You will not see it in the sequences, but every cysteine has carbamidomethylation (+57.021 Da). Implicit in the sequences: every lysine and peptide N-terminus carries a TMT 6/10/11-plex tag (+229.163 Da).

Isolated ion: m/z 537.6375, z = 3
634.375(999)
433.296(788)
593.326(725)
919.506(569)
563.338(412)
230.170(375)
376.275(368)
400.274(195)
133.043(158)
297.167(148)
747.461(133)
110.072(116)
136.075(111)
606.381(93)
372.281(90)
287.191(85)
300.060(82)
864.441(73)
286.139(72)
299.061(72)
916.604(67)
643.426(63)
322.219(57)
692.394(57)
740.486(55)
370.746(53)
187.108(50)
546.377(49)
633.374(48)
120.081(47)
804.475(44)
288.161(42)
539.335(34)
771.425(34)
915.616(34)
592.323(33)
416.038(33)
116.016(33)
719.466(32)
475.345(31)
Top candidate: GIYAIGDVCGK
How sure: 99%
Mods: only the fixed ones
Chemical formula: C66[13C]8H121N15[15N]2O20S
Matched intensity: 84%
Bonds covered: 10 of 10
Neutral mass: 1609.891 Da
Residues whose order the peaks leave open: none
Assignments: 376.275 y(1) | 433.296 y(2) | 593.326 y(3) | 297.167 y(3)++ | 692.394 y(4) | 864.441 y(6) | 287.191 b(1) | 400.274 b(2) | 563.338 b(3) | 634.375 b(4) | 747.461 b(5) | 804.475 b(6) | 919.506 b(7) | 372.281 a(2) | 606.381 a(4) | 719.466 a(5) | 286.139 int. IGD | 133.043 imm(C(cam)) | 136.075 imm(Y) | 230.170 whole tag

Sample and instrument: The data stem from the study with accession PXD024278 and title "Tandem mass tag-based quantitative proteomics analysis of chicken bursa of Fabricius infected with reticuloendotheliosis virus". The sample was prepared from Gallus gallus. The sample: strain: specific-pathogen-free chicken; material: bursa of Fabricius; fraction: 5. The digestion used trypsin. The peptide ions were fragmented by HCD; the mass spectrometer was Q Exactive Plus.